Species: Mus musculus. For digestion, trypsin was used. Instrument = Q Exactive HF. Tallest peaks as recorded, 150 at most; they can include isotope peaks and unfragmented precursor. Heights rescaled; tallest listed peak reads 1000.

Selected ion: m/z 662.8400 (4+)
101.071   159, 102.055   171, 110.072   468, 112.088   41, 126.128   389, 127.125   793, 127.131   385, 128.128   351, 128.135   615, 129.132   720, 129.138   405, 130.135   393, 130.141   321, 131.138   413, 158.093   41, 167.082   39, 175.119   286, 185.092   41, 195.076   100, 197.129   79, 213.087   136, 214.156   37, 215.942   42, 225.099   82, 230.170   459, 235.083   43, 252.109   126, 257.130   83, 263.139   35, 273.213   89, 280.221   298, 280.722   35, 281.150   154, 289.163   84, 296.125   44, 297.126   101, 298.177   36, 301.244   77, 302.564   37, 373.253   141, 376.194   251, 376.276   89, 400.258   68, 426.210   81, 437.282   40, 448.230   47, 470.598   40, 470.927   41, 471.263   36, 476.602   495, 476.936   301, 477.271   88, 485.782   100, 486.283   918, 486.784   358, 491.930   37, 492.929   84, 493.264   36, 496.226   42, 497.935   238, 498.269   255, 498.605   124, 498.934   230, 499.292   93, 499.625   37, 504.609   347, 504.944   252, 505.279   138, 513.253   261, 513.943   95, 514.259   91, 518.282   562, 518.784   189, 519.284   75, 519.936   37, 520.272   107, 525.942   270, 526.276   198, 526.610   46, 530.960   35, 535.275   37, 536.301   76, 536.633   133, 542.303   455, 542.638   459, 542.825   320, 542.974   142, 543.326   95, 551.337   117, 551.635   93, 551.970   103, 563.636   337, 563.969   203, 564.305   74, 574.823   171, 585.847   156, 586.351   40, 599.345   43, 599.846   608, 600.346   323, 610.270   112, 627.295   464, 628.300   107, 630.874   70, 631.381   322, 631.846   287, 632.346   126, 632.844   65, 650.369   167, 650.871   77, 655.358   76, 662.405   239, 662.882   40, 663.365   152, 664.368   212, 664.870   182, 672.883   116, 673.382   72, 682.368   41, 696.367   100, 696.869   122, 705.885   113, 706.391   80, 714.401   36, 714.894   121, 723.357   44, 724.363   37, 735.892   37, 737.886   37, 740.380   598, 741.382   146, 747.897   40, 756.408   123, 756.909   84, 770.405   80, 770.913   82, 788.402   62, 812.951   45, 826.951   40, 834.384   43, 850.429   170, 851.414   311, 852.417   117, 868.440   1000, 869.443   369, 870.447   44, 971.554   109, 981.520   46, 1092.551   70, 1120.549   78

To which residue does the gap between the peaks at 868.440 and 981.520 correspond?
With a residue mass of 113.084, leucine or isoleucine (L/I) matches the gap of 113.080.

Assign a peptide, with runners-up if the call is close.
- [TMT6plex]-K[TMT6plex]M[Oxidation]EGDLNEM[Oxidation]EIQLNHSNR | 0.99

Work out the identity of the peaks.
Imm-Q = 101.071; Imm-E = 102.055; Imm-H = 110.072; Imm-R-NH3 = 112.088; reporter = 126.128; reporter = 127.125; reporter = 127.131; reporter = 128.128; reporter = 128.135; reporter = 129.132; reporter = 129.138; reporter = 130.135; reporter = 130.141; reporter = 131.138; y1-NH3 = 158.093; y1 = 175.119; intact tag = 230.170; y4²⁺ = 257.130; y2 = 289.163; y3 = 376.194; y7-NH3²⁺ = 426.210; y4-NH3 = 496.226; y4 = 513.253; y4 13C = 514.259; b5²⁺ = 518.282; b5²⁺ 13C = 518.784; b5²⁺ 13C2 = 519.284; b6²⁺ = 574.823; y5-NH3 = 610.270; y5 = 627.295; y5 13C = 628.300; b7²⁺ = 631.846; b7²⁺ 13C = 632.346; b7²⁺ 13C2 = 632.844; b8²⁺ = 696.367; b8²⁺ 13C = 696.869; y6-NH3 = 723.357; y6-NH3 13C = 724.363; y6 = 740.380; y6 13C = 741.382; y7-H2O = 850.429; y7-NH3 = 851.414; y7-NH3 13C = 852.417; y7 = 868.440; y7 13C = 869.443; y7 13C2 = 870.447; b5-CH4SO = 971.554; y8 = 981.520; y9-H2O = 1092.551

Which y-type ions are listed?
y1, y2, y3, y4, y5, y6, y7 and y8.

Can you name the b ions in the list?
b5, b6, b7 and b8.

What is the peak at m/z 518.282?
m/z 518.282 represents b5²⁺, namely the first 5 residues (KMEGD), charge 2+.

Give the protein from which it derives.
Myosin-2 (Myh2, G3UW82), residues 1624 to 1641; the same sequence is also encoded elsewhere (other genes: 1).